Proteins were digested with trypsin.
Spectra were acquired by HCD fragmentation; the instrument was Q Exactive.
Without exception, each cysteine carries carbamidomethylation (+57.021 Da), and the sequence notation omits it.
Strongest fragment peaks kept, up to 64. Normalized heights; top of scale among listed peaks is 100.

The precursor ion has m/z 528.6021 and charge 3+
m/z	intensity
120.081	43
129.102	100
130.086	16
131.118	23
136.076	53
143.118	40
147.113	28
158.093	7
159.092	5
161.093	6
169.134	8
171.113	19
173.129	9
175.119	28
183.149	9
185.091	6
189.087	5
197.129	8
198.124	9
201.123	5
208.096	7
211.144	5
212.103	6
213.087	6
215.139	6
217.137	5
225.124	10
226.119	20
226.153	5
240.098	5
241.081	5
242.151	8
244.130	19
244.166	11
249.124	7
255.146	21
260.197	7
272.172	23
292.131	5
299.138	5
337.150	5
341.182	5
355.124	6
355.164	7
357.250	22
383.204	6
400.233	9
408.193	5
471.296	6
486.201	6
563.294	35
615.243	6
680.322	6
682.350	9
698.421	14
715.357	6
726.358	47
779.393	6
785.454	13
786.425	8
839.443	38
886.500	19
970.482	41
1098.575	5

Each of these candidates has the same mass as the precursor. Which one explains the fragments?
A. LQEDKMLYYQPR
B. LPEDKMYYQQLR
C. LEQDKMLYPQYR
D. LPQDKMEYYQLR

A, i.e. LQEDKMLYYQPR.

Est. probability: 99%
Assigned peaks: y1 at 175.119; y2 at 272.172; y3 at 400.233; y4 at 563.294; y5 at 726.358; y6 at 839.443; y7 at 970.482; y8 at 1098.575; b2 at 242.151; y1-NH3 at 158.093; y2-NH3 at 255.146; y3-NH3 at 383.204; b2-NH3 at 225.124; int(MLY) at 408.193; Imm-Y at 136.076